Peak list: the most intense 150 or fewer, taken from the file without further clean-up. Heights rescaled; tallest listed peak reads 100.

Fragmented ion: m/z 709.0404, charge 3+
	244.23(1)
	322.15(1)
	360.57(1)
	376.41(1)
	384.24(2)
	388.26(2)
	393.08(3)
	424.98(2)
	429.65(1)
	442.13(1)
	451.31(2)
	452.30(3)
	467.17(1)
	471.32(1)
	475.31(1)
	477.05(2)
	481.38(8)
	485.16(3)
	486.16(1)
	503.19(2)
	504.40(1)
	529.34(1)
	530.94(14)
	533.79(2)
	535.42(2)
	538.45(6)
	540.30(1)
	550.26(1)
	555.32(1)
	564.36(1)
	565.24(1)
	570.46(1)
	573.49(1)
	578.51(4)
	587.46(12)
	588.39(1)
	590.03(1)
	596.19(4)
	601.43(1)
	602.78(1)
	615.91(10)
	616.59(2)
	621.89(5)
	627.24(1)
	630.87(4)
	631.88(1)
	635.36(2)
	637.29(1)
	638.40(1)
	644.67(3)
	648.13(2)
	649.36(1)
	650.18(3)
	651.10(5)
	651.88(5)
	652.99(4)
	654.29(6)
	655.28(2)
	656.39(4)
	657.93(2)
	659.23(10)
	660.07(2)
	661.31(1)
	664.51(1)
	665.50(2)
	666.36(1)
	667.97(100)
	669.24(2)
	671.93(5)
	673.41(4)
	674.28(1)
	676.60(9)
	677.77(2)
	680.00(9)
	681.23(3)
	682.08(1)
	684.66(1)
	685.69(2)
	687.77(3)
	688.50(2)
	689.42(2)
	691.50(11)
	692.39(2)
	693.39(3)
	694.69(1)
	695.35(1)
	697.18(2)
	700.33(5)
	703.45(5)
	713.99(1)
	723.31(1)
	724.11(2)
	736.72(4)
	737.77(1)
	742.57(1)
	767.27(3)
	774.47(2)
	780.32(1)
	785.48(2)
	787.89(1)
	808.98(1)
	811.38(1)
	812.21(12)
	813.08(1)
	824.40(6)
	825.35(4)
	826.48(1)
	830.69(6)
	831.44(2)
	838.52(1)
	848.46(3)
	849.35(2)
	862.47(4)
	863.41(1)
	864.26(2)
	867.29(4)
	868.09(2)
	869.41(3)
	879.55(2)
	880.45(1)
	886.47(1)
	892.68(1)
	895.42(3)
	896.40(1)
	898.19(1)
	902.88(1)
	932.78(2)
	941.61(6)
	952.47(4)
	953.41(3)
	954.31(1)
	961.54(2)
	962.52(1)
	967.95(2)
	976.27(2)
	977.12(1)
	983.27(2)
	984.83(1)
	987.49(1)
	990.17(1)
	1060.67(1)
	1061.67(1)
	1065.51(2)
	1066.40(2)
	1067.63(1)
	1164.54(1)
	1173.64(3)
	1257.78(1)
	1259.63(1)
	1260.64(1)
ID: [TMTpro]-TGDAAQIVIGAGINM[Oxidation]AM[Oxidation]R (probable)
Chemical formula: C82[13C]7H154N24[15N]2O29S2
Calculated monoisotopic mass: 2124.0992 Da
Error: +0.1 ppm
Explained intensity: 21%
Bond coverage: 10 of 17
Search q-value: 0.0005
From protein: Bifunctional ligase/repressor BirA (birA, P06709)
Measured neutral mass: 2124.099 Da
Peak annotations: 393.08: y3; 481.38: b7^2; 530.94: b8^2; 587.46: b9^2; 615.91: b10^2; 654.29: y5; 655.28: y5 isotope; 680.00: b12^2; 767.27: y6; 774.47: y15^2; 824.40: y7; 825.35: y7 isotope; 848.46: b6; 895.42: y8; 896.40: y8 isotope; 952.47: y9; 953.41: y9 isotope; 1065.51: y10; 1173.64: b9

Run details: Biological source: Homo sapiens. The sample: strain: neuroblastoma cell line expressing inducible ALK-BirA*; material: cells; extract: streptavidin pull-down of biotinylated proteins. For digestion, trypsin was used. Setup: Orbitrap Fusion Lumos, CID. Fragment m/z values are accurate only to about 0.5.